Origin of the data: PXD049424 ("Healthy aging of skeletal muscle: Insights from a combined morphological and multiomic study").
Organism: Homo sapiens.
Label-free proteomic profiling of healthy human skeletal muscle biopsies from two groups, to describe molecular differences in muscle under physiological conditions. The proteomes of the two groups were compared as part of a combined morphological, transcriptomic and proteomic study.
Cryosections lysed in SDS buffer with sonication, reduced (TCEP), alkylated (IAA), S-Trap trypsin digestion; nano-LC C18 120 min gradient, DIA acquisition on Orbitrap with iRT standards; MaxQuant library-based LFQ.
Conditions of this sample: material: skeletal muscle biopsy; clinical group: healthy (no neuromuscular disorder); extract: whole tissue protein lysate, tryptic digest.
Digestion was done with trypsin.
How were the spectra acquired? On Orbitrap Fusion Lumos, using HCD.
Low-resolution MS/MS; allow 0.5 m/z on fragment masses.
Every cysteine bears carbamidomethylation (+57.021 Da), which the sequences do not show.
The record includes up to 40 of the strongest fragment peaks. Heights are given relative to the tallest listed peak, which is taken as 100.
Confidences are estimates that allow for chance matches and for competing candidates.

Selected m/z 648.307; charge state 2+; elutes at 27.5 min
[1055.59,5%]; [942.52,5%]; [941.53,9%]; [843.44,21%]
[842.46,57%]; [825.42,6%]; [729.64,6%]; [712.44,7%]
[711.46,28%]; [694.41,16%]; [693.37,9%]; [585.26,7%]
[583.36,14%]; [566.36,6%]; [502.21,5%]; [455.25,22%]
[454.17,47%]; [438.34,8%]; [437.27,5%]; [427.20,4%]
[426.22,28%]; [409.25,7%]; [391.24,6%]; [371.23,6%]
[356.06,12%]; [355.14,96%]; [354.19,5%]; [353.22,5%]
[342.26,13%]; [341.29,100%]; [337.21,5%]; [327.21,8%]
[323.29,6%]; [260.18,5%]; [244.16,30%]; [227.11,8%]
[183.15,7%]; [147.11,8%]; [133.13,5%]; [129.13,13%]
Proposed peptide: ED[Dehydrated]QVMQQNPPK
Confidence: more likely than not, 65%
Alternatives: E[Dehydrated]DQVMQQNPPK, less likely, 25%
The doubt is over which residue is modified.
Observed mass: 1294.599 Da
Fragment ions (best match): [(147.11, "y1"), (244.16, "y2"), (341.29, "y3"), (455.25, "y4"), (583.36, "y5"), (711.46, "y6"), (842.46, "y7"), (941.53, "y8"), (227.11, "b2"), (355.14, "b3"), (454.17, "b4"), (585.26, "b5"), (129.13, "y1-H2O"), (323.29, "y3-H2O"), (438.34, "y4-NH3"), (566.36, "y5-NH3"), (693.37, "y6-H2O"), (694.41, "y6-NH3"), (825.42, "y7-NH3"), (337.21, "b3-H2O"), (327.21, "a3"), (426.22, "a4"), (356.06, "b3 isotope"), (712.44, "y6 isotope"), (843.44, "y7 isotope"), (942.52, "y8 isotope")]